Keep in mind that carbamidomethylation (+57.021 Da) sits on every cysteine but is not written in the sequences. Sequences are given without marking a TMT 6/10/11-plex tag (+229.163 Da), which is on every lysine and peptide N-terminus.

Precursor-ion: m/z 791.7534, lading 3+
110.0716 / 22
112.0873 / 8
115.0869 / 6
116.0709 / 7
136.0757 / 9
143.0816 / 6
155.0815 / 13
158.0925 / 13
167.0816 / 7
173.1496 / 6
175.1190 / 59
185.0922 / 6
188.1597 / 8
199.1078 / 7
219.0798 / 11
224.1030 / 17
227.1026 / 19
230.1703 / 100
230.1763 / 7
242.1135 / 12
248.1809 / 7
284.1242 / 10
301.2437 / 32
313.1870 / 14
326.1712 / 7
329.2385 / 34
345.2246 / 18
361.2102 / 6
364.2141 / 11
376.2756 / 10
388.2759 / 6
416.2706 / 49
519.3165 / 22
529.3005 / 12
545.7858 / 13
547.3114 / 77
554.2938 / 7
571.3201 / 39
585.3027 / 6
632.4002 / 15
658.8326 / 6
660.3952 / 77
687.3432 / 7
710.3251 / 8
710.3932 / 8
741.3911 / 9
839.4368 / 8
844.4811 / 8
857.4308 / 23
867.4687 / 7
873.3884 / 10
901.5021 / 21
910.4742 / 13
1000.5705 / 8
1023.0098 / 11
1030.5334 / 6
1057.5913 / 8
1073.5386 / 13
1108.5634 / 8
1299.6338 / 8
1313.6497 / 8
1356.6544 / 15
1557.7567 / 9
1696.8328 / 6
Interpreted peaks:
112.09 immonium R-NH3
136.08 immonium Y
155.08 internal GP
158.09 y1-NH3+
167.08 internal PS-H2O
175.12 y1+
185.09 internal PS
199.11 internal PE-CO
219.08 internal SM
224.10 internal PSG-H2O
227.10 internal PE
230.17 cleaved tag
242.11 internal PSG
284.12 internal GPE
301.24 a1+
326.17 internal PEV
329.24 b1+
345.22 y3+
364.21 y6++
388.28 a2+
416.27 b2+
519.32 a3+
529.30 b3-H2O+
545.79 y9++
547.31 b3+
554.29 y5-NH3+
571.32 y5+
632.40 a4+
658.83 y11++
660.40 b4+
687.34 y12++
710.39 y6-NH3+
839.44 y7-NH3+
844.48 b6+
857.43 y16++
901.50 b7+
910.47 y8-NH3+
1000.57 b8+
1023.01 y19++
1057.59 b9+
1073.54 y9-NH3+
1299.63 y11-NH3+
1356.65 y12-NH3+
1696.83 y16-NH3+
Sequence: VSMLPSGVGPEYAERPEVAR
Posterior probability: 0.99
Mods: only the fixed ones
Elemental formula: C101[13C]4H170N27[15N]O32S
Calculated monoisotopic mass: 2372.2361 Da
Intensity explained: 84%
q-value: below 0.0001
From protein: Rho guanine nucleotide exchange factor 18 (ARHGEF18, Q6ZSZ5)
Organism: Homo sapiens
Neutral mass: 2372.238 Da
Order not fixed by the main ion series: P5-S6, P10-E11, Y12-E14, P16-E17, V18-A19

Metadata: Species of origin: Homo sapiens. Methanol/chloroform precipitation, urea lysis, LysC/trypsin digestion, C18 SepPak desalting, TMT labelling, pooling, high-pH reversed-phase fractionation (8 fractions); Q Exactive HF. Sample details: run type: fraction series; material: cells; fraction: 4. Proteins were cut into peptides with trypsin. Spectra from Q Exactive HF, fragmentation method HCD.